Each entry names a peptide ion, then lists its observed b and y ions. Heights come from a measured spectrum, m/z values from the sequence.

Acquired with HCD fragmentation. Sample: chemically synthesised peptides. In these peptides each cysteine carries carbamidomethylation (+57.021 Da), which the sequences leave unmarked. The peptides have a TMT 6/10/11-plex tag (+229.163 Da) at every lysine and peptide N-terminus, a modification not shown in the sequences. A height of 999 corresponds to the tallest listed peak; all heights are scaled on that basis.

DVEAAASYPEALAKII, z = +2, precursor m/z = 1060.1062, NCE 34
345.197 = 659 b1
444.266 = 390 b2
573.308 = 879 b3
602.444 = 420 y3
644.345 = 739 b4
673.481 = 410 y4
715.382 = 849 b5
786.419 = 679 b6
786.565 = 150 y5
857.602 = 210 y6
873.452 = 579 b7
938.017 = 999 b14(2+)
986.645 = 40 y7
994.559 = 509 b15(2+)
1036.515 = 360 b8
1083.698 = 919 y8
1133.568 = 20 b9
1246.761 = 200 y9
1262.610 = 100 b10
1333.793 = 240 y10
1404.830 = 200 y11
1446.731 = 80 b12
1475.867 = 140 y12
1517.769 = 70 b13
1546.904 = 120 y13
1675.947 = 90 y14
1775.015 = 40 y15

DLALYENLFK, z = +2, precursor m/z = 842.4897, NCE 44
345.197 = 999 b1
376.276 = 410 y1
458.281 = 609 b2
523.344 = 280 y2
529.318 = 939 b3
636.428 = 90 y3
642.402 = 519 b4
750.471 = 110 y4
805.466 = 170 b5
879.514 = 60 y5
934.508 = 150 b6
1042.577 = 70 y6
1048.551 = 110 b7
1155.661 = 20 y7
1161.635 = 30 b8
1226.698 = 10 y8

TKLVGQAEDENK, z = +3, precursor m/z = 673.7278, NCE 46
331.218 = 420 b1
344.742 = 999 b2(2+)
376.276 = 809 y1
401.284 = 849 b3(2+)
450.818 = 509 b4(2+)
479.328 = 460 b5(2+)
490.319 = 669 y2
543.358 = 569 b6(2+)
578.876 = 170 b7(2+)
619.361 = 599 y3
688.476 = 549 b2
700.911 = 200 b9(2+)
734.388 = 350 y4
765.432 = 30 b10(2+)
801.560 = 410 b3
863.431 = 200 y5
900.628 = 230 b4
934.468 = 230 y6
957.650 = 170 b5
1062.526 = 50 y7
1119.548 = 200 y8
1218.616 = 80 y9
1331.700 = 40 y10

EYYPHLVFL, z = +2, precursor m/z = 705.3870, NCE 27
279.170 = 70 y2
460.229 = 959 b5(2+)
491.323 = 10 y4
516.771 = 999 b6(2+)
522.276 = 20 b2
566.305 = 979 b7(2+)
639.840 = 280 b8(2+)
685.339 = 140 b3
725.434 = 20 y6
782.392 = 30 b4
919.451 = 70 b5
1032.535 = 20 b6
1131.604 = 10 b7

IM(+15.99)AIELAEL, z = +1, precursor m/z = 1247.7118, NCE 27
343.254 = 250 b1
490.290 = 190 b2
561.327 = 300 b3
574.308 = 40 y5
674.411 = 709 b4
803.453 = 809 b5
905.465 = 40 y8
916.538 = 999 b6
987.575 = 959 b7
1116.617 = 879 b8

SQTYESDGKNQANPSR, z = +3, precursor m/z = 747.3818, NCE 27
175.119 = 125 y1
600.836 = 999 y9(2+)
701.865 = 125 y11(2+)
941.471 = 250 b13(2+)
1040.473 = 500 b7

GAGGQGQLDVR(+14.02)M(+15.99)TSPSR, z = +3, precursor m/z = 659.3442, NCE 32
175.119 = 90 y1
287.192 = 10 b1
358.229 = 30 b2
359.204 = 30 y3
446.236 = 100 y4
472.272 = 30 b4
482.256 = 999 y8(2+)
539.769 = 10 y9(2+)
547.283 = 30 y5
600.330 = 70 b5
641.857 = 30 b11(2+)
657.352 = 60 b6
694.319 = 40 y6
785.410 = 50 b7
809.414 = 60 b14(2+)
898.494 = 10 b8
901.457 = 40 b16(2+)
1013.521 = 490 b9

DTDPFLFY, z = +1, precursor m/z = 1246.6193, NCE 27
345.197 = 40 b1
446.245 = 30 b2
561.272 = 999 b3
658.325 = 30 b4
686.355 = 40 y5
805.393 = 190 b5
918.477 = 390 b6
1065.545 = 300 b7